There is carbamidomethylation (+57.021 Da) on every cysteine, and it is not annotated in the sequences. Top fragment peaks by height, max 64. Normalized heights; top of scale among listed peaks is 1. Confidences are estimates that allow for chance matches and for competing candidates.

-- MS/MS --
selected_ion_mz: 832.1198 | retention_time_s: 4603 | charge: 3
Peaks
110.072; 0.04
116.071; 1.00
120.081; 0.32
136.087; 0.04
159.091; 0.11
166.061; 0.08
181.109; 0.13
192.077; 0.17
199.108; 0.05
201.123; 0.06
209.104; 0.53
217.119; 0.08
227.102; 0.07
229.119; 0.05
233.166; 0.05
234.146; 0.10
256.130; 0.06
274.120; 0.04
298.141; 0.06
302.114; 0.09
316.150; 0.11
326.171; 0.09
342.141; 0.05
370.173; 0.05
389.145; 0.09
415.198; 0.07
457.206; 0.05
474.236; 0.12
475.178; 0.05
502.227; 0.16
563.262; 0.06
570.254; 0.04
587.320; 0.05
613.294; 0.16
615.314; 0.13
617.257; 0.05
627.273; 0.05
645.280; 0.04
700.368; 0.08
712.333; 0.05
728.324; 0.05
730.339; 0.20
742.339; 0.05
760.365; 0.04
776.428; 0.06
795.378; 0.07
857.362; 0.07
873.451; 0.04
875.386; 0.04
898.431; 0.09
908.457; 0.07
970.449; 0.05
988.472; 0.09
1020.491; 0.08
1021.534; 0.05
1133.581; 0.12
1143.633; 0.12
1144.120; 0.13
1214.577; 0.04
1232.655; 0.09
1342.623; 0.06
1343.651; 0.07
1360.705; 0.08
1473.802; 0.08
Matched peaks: 209.104 (b2), 120.081 (imm F), 181.109 (a2), 1133.581 (y10), 1143.633 (y20++), 234.146 (y2), 326.171 (PEV internal), 1232.655 (y11), 700.368 (PEVFNI internal), 1473.802 (y13), 1360.705 (y12), 1020.491 (y9), 217.119 (y2-NH3), 795.378 (b7), 908.457 (b8), 776.428 (y7), 1021.534 (b9), 110.072 (imm H), 873.451 (y8-H2O)
Best match: AHPEVFNILLQVLEDGRLTDSK [90%]
Modifications: none | Theoretical neutral mass: 2493.3227 Da | Mass error: +5.9 ppm | Cleavages seen: 10 of 21 | Protein: AAA domain-containing protein (GQ588_02575, A0A857DFM6) | Location: 629-650 | Species: Dehalobacter restrictus | Residues the ladder does not order: A1-H2, P3-N7, E14-D15, G16-D20, S21-K22

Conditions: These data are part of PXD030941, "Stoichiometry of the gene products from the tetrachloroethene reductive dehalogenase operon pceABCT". Species sampled: Dehalobacter restrictus. Digestion of the proteins employed trypsin. Fragmentation was carried out by HCD, with Orbitrap Exploris 480 as the instrument.